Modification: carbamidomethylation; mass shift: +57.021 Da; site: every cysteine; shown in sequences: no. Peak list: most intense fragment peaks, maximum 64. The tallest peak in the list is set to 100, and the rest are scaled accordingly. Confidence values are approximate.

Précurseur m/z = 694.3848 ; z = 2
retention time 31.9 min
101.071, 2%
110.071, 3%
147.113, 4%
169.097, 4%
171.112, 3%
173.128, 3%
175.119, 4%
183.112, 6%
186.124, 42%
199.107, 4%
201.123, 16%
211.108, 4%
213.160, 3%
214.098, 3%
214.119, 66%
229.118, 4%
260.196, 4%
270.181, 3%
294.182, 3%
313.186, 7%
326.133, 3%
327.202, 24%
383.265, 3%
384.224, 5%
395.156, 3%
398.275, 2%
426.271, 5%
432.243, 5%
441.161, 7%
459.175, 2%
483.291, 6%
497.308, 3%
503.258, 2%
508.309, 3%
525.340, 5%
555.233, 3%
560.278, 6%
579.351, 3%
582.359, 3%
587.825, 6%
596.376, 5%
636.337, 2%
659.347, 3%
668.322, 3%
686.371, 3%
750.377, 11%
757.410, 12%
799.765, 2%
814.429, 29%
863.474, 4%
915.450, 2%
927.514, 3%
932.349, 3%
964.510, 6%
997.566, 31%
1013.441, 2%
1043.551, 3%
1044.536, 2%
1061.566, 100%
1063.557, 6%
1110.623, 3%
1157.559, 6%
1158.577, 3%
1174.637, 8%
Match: NVIPTITQM[Oxidation]NLK
Est. probability: 0.99
Other possibilities: n/a
Mods: oxidation on M9; Chemical formula: C60H106N16O19S; Error: +0.7 ppm; Bonds covered: 7 of 11; Neutral mass: 1386.755 Da
Fragment matches: 147.113 is y1 +K; 260.196 is y2 +L; 750.377 is y6; 863.474 is y7 +I; 432.243 is y7 2+; 964.510 is y8 +T; 1061.566 is y9 +P; 1174.637 is y10 +I; 587.825 is y10 2+; 214.119 is b2 +NV; 327.202 is b3 +I; 997.566 is y9-CH4SO; 1043.551 is y9-H2O; 1044.536 is y9-NH3; 186.124 is a2; 171.112 is int. PT-CO; 199.107 is int. PT; 213.160 is int. VI; 101.071 is immonium Q

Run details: Digested with trypsin. What were the spectra measured on? Q Exactive Plus.